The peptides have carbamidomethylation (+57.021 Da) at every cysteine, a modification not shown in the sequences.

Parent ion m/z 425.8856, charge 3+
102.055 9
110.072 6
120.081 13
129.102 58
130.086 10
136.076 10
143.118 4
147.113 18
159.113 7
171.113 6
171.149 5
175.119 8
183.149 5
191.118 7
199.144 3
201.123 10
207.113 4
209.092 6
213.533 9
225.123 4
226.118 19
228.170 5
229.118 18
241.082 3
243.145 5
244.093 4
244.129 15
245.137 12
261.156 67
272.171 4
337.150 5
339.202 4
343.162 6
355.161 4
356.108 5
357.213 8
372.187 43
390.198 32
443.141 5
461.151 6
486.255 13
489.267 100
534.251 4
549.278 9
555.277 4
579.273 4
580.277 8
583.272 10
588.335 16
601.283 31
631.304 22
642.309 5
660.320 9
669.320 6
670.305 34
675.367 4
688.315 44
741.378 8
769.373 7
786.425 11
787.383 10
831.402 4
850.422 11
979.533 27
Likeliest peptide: KVEEDSVVENK
P(correct): 99%
Modifications: none
Bond coverage: 9 of 10
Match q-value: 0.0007
Observed mass: 1274.635 Da
Residues whose order the peaks leave open: K1-V2
Peak identities: 102.06 is immonium E, 129.10 is y1-H2O, 130.09 is y1-NH3, 147.11 is y1, 171.15 is internal VV-CO, 199.14 is internal VV, 201.12 is internal VE-CO, 228.17 is b2, 229.12 is internal VE, 243.15 is y2-H2O, 244.09 is internal EN, 244.13 is y2-NH3, 245.14 is y4^2, 261.16 is y2, 339.20 is b3-H2O, 343.16 is internal VEN, 357.21 is b3, 372.19 is y3-H2O, 390.20 is y3, 461.15 is internal EEDS, 486.26 is b4, 489.27 is y4, 583.27 is b5-H2O, 588.34 is y5, 601.28 is b5, 660.32 is a6, 670.31 is b6-H2O, 675.37 is y6, 688.32 is b6, 769.37 is b7-H2O, 787.38 is b7

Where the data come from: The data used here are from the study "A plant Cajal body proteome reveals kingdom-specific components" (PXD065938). organism=Nicotiana benthamiana. Sample details: material: leaf; extract: streptavidin-enriched biotinylated proteins; treatment: biotin labelling; method: Q Exactive HF, top7; pooled peak list. The proteins had been digested by trypsin. Multiply charged fragments may be listed at their singly charged m/z, since the data were charge-deconvoluted.